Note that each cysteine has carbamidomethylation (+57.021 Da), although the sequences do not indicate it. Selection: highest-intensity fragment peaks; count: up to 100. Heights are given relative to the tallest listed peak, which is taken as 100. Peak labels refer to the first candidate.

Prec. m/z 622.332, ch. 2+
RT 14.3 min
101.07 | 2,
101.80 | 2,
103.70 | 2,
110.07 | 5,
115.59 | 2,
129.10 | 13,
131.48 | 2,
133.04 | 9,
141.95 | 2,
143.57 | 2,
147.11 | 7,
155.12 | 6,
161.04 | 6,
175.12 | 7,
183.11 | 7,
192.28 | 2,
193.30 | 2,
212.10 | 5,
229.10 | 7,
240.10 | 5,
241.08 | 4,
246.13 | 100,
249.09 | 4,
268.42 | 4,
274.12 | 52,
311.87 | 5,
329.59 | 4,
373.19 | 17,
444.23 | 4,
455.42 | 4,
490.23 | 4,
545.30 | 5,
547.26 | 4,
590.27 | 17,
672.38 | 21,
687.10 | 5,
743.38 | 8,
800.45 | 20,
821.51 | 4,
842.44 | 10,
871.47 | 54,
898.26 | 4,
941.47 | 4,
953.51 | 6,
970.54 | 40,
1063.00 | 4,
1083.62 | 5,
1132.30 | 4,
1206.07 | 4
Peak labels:
101.07  immonium Q
129.10  y1-H2O+
133.04  a1+
147.11  y1+
246.13  a2+
274.12  b2+
373.19  b3+
444.23  b4+
672.38  y6+
800.45  y7+
871.47  y8+
953.51  y9-NH3+
970.54  y9+
1083.62  y10+
Candidate: CLVAQGRPSQK
Confidence: 99%
Modified residues: only the fixed ones
Molecular formula: C51H90N18O16S
Residues whose order the peaks leave open: G6-Q10

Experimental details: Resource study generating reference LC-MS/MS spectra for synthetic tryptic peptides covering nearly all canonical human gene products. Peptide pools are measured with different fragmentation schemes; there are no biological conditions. Peptides were fragmented with HCD. Sample: chemically synthesised peptides.